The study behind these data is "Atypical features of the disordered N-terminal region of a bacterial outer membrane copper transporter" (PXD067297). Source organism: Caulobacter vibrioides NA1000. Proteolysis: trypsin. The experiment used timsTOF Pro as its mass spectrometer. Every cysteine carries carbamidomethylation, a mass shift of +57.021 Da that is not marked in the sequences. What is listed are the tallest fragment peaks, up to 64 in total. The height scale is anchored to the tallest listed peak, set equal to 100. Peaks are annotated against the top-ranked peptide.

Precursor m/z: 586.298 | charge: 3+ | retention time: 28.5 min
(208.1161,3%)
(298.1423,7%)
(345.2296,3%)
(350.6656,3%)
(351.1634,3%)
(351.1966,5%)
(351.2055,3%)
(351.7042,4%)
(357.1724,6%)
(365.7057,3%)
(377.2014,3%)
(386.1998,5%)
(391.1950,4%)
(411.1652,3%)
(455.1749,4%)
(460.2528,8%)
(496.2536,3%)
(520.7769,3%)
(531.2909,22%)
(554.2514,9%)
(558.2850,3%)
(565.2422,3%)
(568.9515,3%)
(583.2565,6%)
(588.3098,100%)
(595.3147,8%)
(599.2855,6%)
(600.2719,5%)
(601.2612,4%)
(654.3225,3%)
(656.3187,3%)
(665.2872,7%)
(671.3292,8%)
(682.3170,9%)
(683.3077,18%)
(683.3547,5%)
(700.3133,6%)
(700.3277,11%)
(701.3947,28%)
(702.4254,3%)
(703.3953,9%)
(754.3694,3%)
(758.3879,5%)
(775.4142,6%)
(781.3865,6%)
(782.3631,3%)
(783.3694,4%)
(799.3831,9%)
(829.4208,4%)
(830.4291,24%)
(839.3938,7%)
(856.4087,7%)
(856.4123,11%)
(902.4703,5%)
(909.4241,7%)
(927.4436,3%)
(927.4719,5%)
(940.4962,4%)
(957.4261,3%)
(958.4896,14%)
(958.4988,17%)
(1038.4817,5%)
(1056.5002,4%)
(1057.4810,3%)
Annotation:
588.3098 → y6
701.3947 → y7
830.4291 → y8
531.2909 → y5
683.3077 → b6-17
958.4988 → y10
856.4123 → b8
700.3277 → b6
682.3170 → b6-18
799.3831 → b7
460.2528 → y4
839.3938 → b8-17
599.2855 → b5
357.1724 → b3
781.3865 → b7-18
351.1966 → y7^2
1038.4817 → b10-18
1056.5002 → b10
940.4962 → y10-18
829.4208 → y16^2
927.4436 → b9
345.2296 → y3
782.3631 → b7-17
520.7769 → y11-17^2
Suggested sequence: VEQQNTVGAELGADAVR (99%)
Intensity explained: 62%
Source protein: Protein translocase subunit SecD (secD, A0A0H3C9Q4)
Species: Caulobacter vibrioides
Precursor neutral mass: 1755.872 Da
Order not fixed by the main ion series: E2-Q3, Q4-N5, A15-R17